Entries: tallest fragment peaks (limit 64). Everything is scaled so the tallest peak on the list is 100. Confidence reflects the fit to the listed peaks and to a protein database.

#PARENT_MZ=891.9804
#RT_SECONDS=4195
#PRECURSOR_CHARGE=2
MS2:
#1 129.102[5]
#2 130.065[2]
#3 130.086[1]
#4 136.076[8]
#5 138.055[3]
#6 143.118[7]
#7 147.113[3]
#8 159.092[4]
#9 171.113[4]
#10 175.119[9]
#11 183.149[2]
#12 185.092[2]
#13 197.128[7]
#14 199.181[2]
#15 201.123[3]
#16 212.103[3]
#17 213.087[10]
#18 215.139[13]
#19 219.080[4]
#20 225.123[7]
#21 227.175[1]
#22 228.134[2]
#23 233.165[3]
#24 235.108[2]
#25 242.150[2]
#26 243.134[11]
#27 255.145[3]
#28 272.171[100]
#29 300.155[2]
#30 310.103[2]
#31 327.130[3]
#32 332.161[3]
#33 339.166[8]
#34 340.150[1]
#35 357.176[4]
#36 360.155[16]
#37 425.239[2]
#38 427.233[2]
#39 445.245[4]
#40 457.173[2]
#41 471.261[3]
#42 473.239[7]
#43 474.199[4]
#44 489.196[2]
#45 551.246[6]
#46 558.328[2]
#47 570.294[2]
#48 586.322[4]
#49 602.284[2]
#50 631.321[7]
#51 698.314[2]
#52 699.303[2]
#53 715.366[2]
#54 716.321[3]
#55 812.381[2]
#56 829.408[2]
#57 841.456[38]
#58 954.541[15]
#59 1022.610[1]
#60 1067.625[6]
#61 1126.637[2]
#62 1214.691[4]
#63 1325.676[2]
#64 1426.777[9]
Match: ELNPDFILPLPFDPR [99%]
Elemental formula: C85H127N19O23 | Calculated mass: 1781.9352 Da | Mass error: +6.2 ppm | Backbone bonds with an ion: 9 of 14 | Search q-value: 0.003 | Order not fixed by the main ion series: E1-L2, P4-D5, P9-L10, P11-D13
Fragment ions:
* 175.119 = y1+
* 272.171 = y2+
* 631.321 = y5+
* 841.456 = y7+
* 954.541 = y8+
* 1067.625 = y9+
* 1214.691 = y10+
* 1426.777 = y12+
* 243.134 = b2+
* 357.176 = b3+
* 716.321 = b6+
* 829.408 = b7+
* 255.145 = y2-NH3+
* 225.123 = b2-H2O+
* 339.166 = b3-H2O+
* 340.150 = b3-NH3+
* 551.246 = b5-H2O+
* 698.314 = b6-H2O+
* 699.303 = b6-NH3+
* 812.381 = b7-NH3+
* 215.139 = a2+
* 185.092 = int(PD-CO)
* 199.181 = int(IL-CO)
* 212.103 = int(NP)
* 213.087 = int(PD)
* 227.175 = int(IL)
* 228.134 = int(LN)
* 327.130 = int(NPD)
* 360.155 = int(PDF)
* 473.239 = int(PDFI)
* 474.199 = int(NPDF)
* 570.294 = int(PLPFD)
* 586.322 = int(PDFIL)

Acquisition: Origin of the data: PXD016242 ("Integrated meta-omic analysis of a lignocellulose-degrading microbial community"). Cleaved with trypsin. Precursors were fragmented using HCD; instrument: Q Exactive.